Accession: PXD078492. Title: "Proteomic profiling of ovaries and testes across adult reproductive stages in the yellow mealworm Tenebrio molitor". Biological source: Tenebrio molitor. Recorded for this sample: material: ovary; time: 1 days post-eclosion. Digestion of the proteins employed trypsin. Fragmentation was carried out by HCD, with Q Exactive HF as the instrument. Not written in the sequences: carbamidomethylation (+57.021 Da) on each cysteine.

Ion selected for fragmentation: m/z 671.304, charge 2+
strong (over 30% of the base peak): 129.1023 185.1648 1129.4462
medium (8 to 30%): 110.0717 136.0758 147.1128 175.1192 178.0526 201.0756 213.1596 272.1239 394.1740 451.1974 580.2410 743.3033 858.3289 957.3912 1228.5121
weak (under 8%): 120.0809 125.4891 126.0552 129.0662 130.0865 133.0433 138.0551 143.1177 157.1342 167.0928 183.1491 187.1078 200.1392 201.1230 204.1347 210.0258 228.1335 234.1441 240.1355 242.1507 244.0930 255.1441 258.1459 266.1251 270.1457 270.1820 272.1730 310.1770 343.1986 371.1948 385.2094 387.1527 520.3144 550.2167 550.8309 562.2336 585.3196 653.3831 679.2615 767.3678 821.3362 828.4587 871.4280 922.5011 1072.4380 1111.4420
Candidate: IVGDVDYEGCSK (firm)
Molecular formula: C56H88N14O22S | Calculated monoisotopic mass: 1340.5918 Da | Bonds covered: 11 of 11 | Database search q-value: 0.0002 | Protein match: Glyoxylate reductase/hydroxypyruvate reductase (GEV33_010200, A0A8J6HE99) | Protein positions: 543-554 | Measured neutral mass: 1340.593 Da | Stretches of unproven order: none
Labelled peaks:
| m/z | ion |
|---|---|
| 147.1128 | y1 |
| 234.1441 | y2 |
| 394.1740 | y3 |
| 451.1974 | y4 |
| 580.2410 | y5 |
| 743.3033 | y6 |
| 858.3289 | y7 |
| 957.3912 | y8 |
| 1072.4380 | y9 |
| 1129.4462 | y10 |
| 1228.5121 | y11 |
| 213.1596 | b2 |
| 270.1820 | b3 |
| 385.2094 | b4 |
| 129.1023 | y1-H2O |
| 130.0865 | y1-NH3 |
| 562.2336 | y5-H2O |
| 1111.4420 | y10-H2O |
| 185.1648 | a2 |
| 272.1239 | VGD internal |
| 371.1948 | VGDV internal |
| 387.1527 | GDVD internal |
| 133.0433 | immonium C(cam) |
| 136.0758 | immonium Y |